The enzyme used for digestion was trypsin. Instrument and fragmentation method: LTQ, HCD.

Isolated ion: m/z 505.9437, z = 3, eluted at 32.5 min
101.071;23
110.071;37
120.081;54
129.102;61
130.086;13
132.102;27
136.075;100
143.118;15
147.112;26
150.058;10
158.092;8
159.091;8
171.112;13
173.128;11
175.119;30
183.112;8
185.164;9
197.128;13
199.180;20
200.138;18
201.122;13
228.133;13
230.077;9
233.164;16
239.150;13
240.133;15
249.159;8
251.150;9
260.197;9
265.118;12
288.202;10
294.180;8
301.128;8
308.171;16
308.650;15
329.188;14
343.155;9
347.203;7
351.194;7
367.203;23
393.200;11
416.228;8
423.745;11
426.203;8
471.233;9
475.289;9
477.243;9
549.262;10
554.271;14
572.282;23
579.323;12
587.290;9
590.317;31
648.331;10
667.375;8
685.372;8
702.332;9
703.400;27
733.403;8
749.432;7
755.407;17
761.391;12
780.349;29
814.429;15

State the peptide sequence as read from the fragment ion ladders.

The 3+ precursor at m/z 505.9437 corresponds to a neutral mass of 1514.809 Da.

y series, read from the C-terminus, starting from water plus a proton (19.018):
y1 147.112: +128.094 = K
y2 260.197: +113.085 = L/I
y4 475.289: +215.092 = tentatively N + T, or Q + S, order unknown
y5 590.317: +115.028 = D
y6 703.400: +113.083 = L/I
Delta (MH+ - last y): 812.42 = residues not identified by this step

Reading the b ions from the N-terminus, with a proton (1.007) as the start:
b2 171.112: +170.105 = tentatively A + V, or G + L/I, order unknown
b3 308.171: +137.059 = H
b4 471.233: +163.062 = Y
b5 572.282: +101.049 = T
b6 685.372: +113.090 = L/I

The complement of y 703.400 lies 128.05 from b 685.372: Q

The steps fix [170.105]HYTLQLD[215.092]LK, where a mass stands for residues that they leave open. Read L as L or I.

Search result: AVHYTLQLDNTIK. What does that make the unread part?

AV weighs 170.106, for the gap of 170.105.
NT weighs 215.091, for the gap of 215.092.
Calculated mass 1514.809 Da; observed 1514.809 Da.

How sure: 99%
Peak assignments: 101.071 [immonium Q], 110.071 [immonium H], 129.102 [y1-H2O], 130.086 [y1-NH3], 136.075 [immonium Y], 143.118 [a2], 147.112 [y1], 171.112 [b2], 260.197 [y2], 308.171 [b3], 416.228 [y7 2+], 471.233 [b4], 475.289 [y4], 554.271 [b5-H2O], 572.282 [b5], 590.317 [y5], 685.372 [b6], 703.400 [y6], 814.429 [y7-NH3]